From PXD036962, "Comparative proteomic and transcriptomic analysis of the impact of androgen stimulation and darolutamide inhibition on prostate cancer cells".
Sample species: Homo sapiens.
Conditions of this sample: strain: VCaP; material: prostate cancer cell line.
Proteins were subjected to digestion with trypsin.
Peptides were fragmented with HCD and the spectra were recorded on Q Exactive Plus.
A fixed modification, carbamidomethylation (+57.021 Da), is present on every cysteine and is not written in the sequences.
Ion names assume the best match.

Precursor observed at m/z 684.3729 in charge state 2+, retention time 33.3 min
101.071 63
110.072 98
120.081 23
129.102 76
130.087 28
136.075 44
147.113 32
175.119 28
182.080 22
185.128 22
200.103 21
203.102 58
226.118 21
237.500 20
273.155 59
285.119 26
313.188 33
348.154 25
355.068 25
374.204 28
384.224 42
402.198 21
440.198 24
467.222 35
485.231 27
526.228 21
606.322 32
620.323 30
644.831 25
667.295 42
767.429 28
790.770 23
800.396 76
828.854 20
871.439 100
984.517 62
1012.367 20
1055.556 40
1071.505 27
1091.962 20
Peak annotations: y1 +R at 175.12; y6 at 606.32; y8 +GH at 800.40; y9 +A at 871.44; y10 +L at 984.52; y11 +A at 1055.56; b2 +LA at 185.13; b3 +Q at 313.19; b4 +A at 384.22; imm(Q) at 101.07; imm(H) at 110.07
Leading candidate: LAQALAGHSSSGLR
Estimated confidence: confident
Alternatives: none
Calculated mass: 1366.7317 Da | Explained intensity: 41% | Cleavages seen: 7 of 13 | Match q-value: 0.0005 | Residues the ladder does not order: L1-A2, G7-H8, S9-L13